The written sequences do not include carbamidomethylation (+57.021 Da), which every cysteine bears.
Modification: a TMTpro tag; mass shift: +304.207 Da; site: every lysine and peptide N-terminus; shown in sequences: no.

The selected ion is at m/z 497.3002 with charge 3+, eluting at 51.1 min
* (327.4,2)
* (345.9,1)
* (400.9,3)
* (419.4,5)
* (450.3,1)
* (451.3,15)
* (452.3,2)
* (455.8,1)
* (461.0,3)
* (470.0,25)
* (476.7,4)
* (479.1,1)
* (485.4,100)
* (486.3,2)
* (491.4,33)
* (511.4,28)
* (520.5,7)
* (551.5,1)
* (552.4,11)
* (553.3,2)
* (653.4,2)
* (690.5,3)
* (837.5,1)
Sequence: ISGQFTTK
Confidence in the match: medium, 65%
Not ruled out: TGVQFTTK (very low, 20%)
Peak labels (top candidate):
* (327.4,2) = y3²⁺
* (345.9,1) = n/a
* (400.9,3) = y4²⁺
* (419.4,5) = b5²⁺
* (450.3,1) = n/a
* (451.3,15) = y1
* (452.3,2) = y1 iso1
* (455.8,1) = n/a
* (461.0,3) = b6-H2O²⁺
* (470.0,25) = b6²⁺
* (476.7,4) = n/a
* (479.1,1) = n/a
* (485.4,100) = n/a
* (486.3,2) = n/a
* (491.4,33) = precursor-H2O³⁺
* (511.4,28) = b7-H2O²⁺
* (520.5,7) = b7²⁺
* (551.5,1) = n/a
* (552.4,11) = y2
* (553.3,2) = y2 iso1
* (653.4,2) = y3
* (690.5,3) = b4
* (837.5,1) = b5

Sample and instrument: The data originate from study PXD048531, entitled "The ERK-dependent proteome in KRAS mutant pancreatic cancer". Organism(s): Homo sapiens. Sample conditions: material: cultured cells; health: pancreatic ductal adenocarcinoma (KRAS mutant); extract: total peptides (global proteome); multiplexed conditions: SCH772984 1 uM vs vehicle (DMSO), 1 h and 24 h; fraction: 15. Proteins were subjected to digestion with trypsin. Measured on Orbitrap Fusion Lumos (CID). MS2 resolution: low (0.5 m/z tolerance).